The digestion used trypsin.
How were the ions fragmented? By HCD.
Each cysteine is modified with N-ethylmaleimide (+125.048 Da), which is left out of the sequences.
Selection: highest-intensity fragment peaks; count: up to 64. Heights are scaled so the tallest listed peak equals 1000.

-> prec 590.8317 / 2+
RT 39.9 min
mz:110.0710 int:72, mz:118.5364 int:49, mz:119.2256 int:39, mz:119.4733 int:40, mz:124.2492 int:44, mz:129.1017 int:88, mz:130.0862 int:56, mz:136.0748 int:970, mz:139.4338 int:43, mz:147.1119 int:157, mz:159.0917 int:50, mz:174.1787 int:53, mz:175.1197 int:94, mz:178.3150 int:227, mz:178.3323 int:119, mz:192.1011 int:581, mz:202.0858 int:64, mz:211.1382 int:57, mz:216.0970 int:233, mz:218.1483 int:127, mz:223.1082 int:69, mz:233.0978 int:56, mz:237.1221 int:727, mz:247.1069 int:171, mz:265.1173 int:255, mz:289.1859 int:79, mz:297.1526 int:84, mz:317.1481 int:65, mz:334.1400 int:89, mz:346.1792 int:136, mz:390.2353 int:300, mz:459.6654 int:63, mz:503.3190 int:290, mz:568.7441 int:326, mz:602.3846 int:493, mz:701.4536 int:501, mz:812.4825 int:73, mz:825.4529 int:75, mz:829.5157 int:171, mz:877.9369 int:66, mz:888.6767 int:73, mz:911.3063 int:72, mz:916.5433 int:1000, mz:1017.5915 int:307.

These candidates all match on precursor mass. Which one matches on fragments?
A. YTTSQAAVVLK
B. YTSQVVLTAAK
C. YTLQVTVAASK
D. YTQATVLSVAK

Which one? B, YTSQVVLTAAK. Ion matches (b and y): 4 for A, 11 for B, 4 for C and 5 for D.

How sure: 0.99
Peak identities:
147.1119,y1
218.1483,y2
289.1859,y3
390.2353,y4
503.3190,y5
602.3846,y6
701.4536,y7
829.5157,y8
916.5433,y9
1017.5915,y10
265.1173,b2
129.1017,y1-H2O
130.0862,y1-NH3
812.4825,y8-NH3
247.1069,b2-H2O
334.1400,b3-H2O
237.1221,a2
216.0970,int(SQ)
136.0748,Y immonium